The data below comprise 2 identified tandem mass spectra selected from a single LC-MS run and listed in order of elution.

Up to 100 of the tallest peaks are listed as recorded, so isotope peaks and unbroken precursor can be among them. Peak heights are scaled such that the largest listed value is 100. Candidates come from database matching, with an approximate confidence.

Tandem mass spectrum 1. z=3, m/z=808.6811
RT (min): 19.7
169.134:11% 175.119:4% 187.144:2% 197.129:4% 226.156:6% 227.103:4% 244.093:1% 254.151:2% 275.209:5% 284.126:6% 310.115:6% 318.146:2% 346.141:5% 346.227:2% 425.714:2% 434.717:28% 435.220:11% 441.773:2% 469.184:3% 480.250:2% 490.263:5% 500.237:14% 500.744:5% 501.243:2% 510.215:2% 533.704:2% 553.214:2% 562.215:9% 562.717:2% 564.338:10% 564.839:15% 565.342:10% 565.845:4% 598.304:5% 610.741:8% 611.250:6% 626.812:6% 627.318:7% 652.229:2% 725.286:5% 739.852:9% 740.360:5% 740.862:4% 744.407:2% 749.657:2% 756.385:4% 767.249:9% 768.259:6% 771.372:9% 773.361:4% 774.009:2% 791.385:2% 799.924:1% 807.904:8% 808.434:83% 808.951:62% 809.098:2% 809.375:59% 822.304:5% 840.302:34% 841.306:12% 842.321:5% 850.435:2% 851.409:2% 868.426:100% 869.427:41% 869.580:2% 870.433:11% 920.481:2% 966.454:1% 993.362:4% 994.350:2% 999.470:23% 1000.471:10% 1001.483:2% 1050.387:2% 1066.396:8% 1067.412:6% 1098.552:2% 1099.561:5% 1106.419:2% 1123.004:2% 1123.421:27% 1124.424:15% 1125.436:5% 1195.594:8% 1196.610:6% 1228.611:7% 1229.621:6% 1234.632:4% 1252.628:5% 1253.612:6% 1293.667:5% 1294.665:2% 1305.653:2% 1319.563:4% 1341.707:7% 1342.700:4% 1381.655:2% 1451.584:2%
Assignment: (+42.01)-M(+15.99)FDYTDDPEGPVMPGSHSVER
Probability: 0.90
Competing matches: nothing close
Calculated mass: 2423.0046 Da | Error: +7.0 ppm | Organism: Homo sapiens
Labelled peaks:
m/z 868.426: y8
m/z 869.427: y8 isotope
m/z 434.717: y8++
m/z 999.470: y9
m/z 500.237: y9++
m/z 169.134: internal PV-CO
m/z 435.220: y8++ isotope
m/z 870.433: y8 2nd isotope
m/z 1000.471: y9 isotope
m/z 771.372: y7
m/z 739.852: y14++
m/z 1195.594: y11
m/z 627.318: y5
m/z 626.812: y12++
m/z 284.126: internal PEG
m/z 740.360: y14++ isotope
m/z 598.304: y11++
m/z 1252.628: y12
m/z 490.263: y4
m/z 227.103: internal PE
m/z 197.129: internal PV
m/z 740.862: y14++ 2nd isotope
m/z 175.119: y1
m/z 254.151: internal GPV
m/z 1098.552: y10
m/z 851.409: y8-NH3
m/z 425.714: y8-H2O++
m/z 480.250: internal PEGPV
m/z 1001.483: y9 2nd isotope
m/z 1381.655: y13

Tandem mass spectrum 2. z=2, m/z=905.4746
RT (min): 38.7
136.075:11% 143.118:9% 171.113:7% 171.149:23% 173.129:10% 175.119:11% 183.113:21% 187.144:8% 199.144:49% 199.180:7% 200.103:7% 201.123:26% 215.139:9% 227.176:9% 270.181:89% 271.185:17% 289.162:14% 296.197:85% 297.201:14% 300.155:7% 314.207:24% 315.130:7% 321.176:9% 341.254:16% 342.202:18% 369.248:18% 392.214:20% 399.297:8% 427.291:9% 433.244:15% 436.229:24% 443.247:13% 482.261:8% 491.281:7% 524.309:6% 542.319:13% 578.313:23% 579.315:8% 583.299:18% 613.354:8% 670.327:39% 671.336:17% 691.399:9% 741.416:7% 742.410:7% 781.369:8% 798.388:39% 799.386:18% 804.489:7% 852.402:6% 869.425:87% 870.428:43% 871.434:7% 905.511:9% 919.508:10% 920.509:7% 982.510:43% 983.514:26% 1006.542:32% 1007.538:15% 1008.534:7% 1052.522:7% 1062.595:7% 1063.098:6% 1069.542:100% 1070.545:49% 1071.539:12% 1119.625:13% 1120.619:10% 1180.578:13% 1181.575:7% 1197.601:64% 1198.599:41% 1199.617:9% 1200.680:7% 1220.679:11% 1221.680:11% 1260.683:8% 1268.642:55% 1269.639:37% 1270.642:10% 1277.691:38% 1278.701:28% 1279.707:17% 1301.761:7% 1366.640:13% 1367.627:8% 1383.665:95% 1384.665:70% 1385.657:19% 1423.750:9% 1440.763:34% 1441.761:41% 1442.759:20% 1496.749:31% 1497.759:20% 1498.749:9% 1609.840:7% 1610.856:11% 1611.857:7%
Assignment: VTLLDAQSLAQSFFNR
Probability: 0.99
Competing matches: nothing close
Calculated mass: 1808.9421 Da | Error: -4.1 ppm | Organism: Homo sapiens
Labelled peaks:
m/z 1069.542: y9
m/z 1383.665: y12
m/z 869.425: y7
m/z 296.197: b3-H2O
m/z 1384.665: y12 isotope
m/z 1197.601: y10
m/z 1268.642: y11
m/z 1070.545: y9 isotope
m/z 982.510: y8
m/z 870.428: y7 isotope
m/z 1198.599: y10 isotope
m/z 670.327: y5
m/z 798.388: y6
m/z 1269.639: y11 isotope
m/z 1496.749: y13
m/z 201.123: b2
m/z 983.514: y8 isotope
m/z 314.207: b3
m/z 436.229: y3
m/z 183.113: b2-H2O
m/z 1497.759: y13 isotope
m/z 1385.657: y12 2nd isotope
m/z 799.386: y6 isotope
m/z 583.299: y4
m/z 342.202: internal LLD
m/z 671.336: y5 isotope
m/z 297.201: b3-H2O isotope
m/z 289.162: y2
m/z 542.319: b5
m/z 1366.640: y12-NH3
m/z 1180.578: y10-NH3
m/z 443.247: internal TLLD
m/z 1071.539: y9 2nd isotope
m/z 175.119: y1
m/z 1270.642: y11 2nd isotope
m/z 173.129: a2
m/z 215.139: internal TL
m/z 427.291: b4
m/z 227.176: internal LL
m/z 1498.749: y13 2nd isotope
m/z 187.144: internal TL-CO
m/z 399.297: a4
m/z 781.369: y6-NH3
m/z 613.354: b6
m/z 871.434: y7 2nd isotope
m/z 741.416: b7
m/z 1052.522: y9-NH3
m/z 199.180: internal LL-CO
m/z 315.130: internal DAQ
m/z 1181.575: y10-NH3 isotope
m/z 200.103: internal AQ
m/z 1609.840: y14
m/z 300.155: internal LDA
m/z 852.402: y7-NH3
m/z 524.309: b5-H2O
Probably mixed in: VVAVYGTLSDLLSVASSK, charge 2, m/z 905.00; its peaks: b2 199.144, b3 270.181, y3 321.176, b4 369.248, y4 392.214, y5 491.281, y6 578.313, y7 691.399, y9 919.508, y10 1006.542, y11 1119.625, y12 1220.679, y13 1277.691, y14 1440.763, y16 1610.856

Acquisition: In terms of species, the sample is from Homo sapiens. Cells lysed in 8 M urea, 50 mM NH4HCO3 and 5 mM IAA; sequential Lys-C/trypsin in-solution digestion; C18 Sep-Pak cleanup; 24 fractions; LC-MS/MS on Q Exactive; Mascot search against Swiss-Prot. Method used for fragmentation: HCD.